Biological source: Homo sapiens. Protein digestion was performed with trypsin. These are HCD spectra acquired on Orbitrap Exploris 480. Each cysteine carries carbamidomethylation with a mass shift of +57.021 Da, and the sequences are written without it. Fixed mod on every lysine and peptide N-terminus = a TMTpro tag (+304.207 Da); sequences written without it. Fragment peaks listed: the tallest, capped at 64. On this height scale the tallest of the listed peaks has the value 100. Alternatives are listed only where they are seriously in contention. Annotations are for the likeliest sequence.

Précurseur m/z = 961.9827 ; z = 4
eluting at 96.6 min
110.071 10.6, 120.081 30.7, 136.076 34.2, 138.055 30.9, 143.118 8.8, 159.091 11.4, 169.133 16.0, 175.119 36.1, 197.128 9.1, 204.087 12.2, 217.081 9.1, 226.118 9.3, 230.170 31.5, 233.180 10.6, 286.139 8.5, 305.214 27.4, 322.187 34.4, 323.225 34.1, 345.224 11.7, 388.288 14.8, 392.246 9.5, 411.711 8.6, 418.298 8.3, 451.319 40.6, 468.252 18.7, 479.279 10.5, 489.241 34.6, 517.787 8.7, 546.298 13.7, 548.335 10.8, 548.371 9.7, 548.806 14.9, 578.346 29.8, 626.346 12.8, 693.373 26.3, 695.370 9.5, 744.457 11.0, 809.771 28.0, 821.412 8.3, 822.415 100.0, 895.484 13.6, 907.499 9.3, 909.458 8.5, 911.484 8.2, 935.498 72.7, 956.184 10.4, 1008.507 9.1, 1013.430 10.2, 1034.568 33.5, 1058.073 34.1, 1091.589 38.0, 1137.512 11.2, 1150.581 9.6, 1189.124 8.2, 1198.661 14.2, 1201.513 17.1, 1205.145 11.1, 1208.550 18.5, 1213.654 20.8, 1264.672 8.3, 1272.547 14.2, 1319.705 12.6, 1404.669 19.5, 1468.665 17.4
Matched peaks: 120.081 is imm(F), 136.076 is imm(Y), 169.133 is int(PV-CO), 175.119 is y(1), 197.128 is int(PV), 286.139 is int(GID), 305.214 is whole tag, 322.187 is y(2), 392.246 is b(1), 479.279 is b(2), 548.335 is int(KD), 578.346 is b(3), 693.373 is b(4), 695.370 is int(M[+15.9949]KD), 744.457 is int(KDPV), 822.415 is b(5), 907.499 is a(6), 935.498 is b(6), 1008.507 is y(15)++, 1013.430 is y(8), 1034.568 is b(7), 1091.589 is b(8), 1137.512 is y(10)-CH4SO, 1189.124 is b(16)++, 1201.513 is y(10), 1208.550 is y(11)-CH4SO, 1272.547 is y(11), 1319.705 is b(10), 1404.669 is y(13)-CH4SO, 1468.665 is y(13)
Best candidate: SSVDELVGIDYSLM[+15.9949]KDPVASTSNLDM[+15.9949]DFR
Posterior probability: 0.99
Next best: none
Modifications: oxidation on M14 and oxidation on M26 | Matched intensity: 56% | Cleavages seen: 16 of 28 | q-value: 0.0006 | From protein: Phospholipid transfer protein (PLTP, P55058) | Neutral mass: 3843.902 Da | Stretches of unproven order: I9-D10, Y11-M14, K15-D16, P17-V18, S20-T21, S22-D27